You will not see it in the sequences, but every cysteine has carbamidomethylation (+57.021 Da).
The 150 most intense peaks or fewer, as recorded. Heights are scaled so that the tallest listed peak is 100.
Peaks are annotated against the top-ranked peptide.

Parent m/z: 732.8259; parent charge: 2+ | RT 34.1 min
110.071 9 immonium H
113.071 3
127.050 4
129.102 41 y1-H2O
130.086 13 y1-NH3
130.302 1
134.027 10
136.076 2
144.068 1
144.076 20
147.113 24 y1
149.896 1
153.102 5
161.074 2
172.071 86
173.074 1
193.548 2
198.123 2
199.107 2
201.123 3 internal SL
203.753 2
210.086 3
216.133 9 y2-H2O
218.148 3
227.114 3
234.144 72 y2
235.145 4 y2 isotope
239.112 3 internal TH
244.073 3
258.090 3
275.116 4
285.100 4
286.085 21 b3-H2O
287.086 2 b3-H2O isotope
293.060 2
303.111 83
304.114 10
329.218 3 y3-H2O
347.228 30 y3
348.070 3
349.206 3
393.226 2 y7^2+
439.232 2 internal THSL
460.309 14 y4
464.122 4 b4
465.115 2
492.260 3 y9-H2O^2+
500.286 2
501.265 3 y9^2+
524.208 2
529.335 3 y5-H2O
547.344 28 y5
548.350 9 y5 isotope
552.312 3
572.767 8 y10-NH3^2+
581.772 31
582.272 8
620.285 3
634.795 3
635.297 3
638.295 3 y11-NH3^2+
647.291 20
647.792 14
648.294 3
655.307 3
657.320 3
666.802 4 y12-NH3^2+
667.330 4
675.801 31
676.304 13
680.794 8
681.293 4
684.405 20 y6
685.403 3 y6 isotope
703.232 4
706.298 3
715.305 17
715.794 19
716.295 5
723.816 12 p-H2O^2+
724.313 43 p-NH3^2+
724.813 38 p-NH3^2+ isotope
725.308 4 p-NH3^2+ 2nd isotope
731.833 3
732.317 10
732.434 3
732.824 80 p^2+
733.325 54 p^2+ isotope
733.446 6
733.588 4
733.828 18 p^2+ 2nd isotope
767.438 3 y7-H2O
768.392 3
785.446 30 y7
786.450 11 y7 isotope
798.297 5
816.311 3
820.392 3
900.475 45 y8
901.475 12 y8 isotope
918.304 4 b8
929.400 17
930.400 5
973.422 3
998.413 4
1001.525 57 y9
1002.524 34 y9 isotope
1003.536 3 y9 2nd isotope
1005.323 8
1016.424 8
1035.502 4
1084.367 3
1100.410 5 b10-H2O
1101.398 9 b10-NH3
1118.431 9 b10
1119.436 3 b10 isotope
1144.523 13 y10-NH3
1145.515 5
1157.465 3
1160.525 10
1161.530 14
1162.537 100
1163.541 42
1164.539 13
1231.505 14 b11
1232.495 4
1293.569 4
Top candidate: N[Deamidated]GMCTDTHSLLSK (99%)
PTMs: deamidation on N1
Chemical formula: C58H97N17O23S2
Calculated monoisotopic mass: 1463.6385 Da
Precursor error: -0.8 ppm
Bond coverage: 9 of 12
From protein: Ethanolamine-phosphate phospho-lyase (ETNPPL, Q8TBG4)
Residues: 483-495
Taxon: Homo sapiens
Neutral mass: 1463.637 Da

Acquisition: Species sampled: Homo sapiens. Protein digestion was performed with trypsin. Dissociation method: HCD.